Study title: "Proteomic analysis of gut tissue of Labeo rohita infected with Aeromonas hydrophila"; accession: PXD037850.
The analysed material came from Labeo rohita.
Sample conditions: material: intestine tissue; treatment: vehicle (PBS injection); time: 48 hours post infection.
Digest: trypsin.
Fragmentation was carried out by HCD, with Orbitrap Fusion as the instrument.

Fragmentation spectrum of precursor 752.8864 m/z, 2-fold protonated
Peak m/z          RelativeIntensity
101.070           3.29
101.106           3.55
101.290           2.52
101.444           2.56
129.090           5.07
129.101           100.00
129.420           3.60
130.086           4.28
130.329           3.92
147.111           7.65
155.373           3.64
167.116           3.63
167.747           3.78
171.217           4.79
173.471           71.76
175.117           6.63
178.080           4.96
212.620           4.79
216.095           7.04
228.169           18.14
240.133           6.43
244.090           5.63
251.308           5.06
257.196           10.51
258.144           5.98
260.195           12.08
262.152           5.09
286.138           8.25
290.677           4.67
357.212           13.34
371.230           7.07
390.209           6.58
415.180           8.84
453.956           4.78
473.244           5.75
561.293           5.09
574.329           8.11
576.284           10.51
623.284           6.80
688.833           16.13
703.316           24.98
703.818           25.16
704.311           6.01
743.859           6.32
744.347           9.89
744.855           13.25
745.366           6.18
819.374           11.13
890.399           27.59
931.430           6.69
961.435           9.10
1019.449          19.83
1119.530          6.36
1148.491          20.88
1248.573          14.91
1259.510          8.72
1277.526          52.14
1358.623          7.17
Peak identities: 101.070 -> immonium Q | 101.106 -> a1 | 129.101 -> y1-H2O | 130.086 -> y1-NH3 | 147.111 -> y1 | 257.196 -> b2 | 260.195 -> y2 | 371.230 -> y3-NH3 | 574.329 -> y4 | 623.284 -> b10++ | 688.833 -> y11++ | 931.430 -> b8 | 1119.530 -> y9 | 1248.573 -> y10
Call: KKEEEASEWQIK (confidence 90%)
PTMs: none; Elemental formula: C66H105N17O23; Calculated monoisotopic mass: 1503.7569 Da; Matched intensity: 30%; Backbone bonds with an ion: 6 of 11; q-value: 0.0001; Stretches of unproven order: E4-E8, W9-Q10